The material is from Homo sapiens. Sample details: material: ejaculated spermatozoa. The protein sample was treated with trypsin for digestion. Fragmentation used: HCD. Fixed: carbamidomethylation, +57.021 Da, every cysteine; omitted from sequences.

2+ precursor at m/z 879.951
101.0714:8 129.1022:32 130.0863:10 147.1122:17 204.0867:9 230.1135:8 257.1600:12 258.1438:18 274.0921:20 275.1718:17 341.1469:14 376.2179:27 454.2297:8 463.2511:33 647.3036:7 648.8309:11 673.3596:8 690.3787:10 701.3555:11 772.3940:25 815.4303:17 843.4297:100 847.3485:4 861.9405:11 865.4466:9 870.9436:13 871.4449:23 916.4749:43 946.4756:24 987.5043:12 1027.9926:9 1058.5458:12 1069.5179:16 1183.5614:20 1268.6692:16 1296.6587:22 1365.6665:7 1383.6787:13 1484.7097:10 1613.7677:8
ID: SREQTVAAPENISTQK - 99%
Modified residues: none | Formula: C72H123N23O28 | Calculated monoisotopic mass: 1757.8908 Da | Bond coverage: 9 of 15 | Source protein: Protein SPATA31F1 (SPATA31F1, Q6ZU69) | Residues: 913-928 | Protein's organism: Homo sapiens
Annotated peaks:
ion	m/z
y1	147.11
y2	275.17
y3	376.22
y4	463.25
y6	690.38
y8	916.47
y9	987.50
y10	1058.55
b6	701.36
b7	772.39
b8	843.43
b10	1069.52
b11	1183.56
b12	1296.66
b12^2+	648.83
b13	1383.68
b14	1484.71
y1-H2O	129.10
y1-NH3	130.09
y2-H2O	257.16
y2-NH3	258.14
y6-NH3	673.36
b13-H2O	1365.67
a8	815.43
p-H2O^2+	870.94
p-NH3^2+	871.44
internal QT	230.11
internal PEN	341.15
internal PENI	454.23
imm(Q)	101.07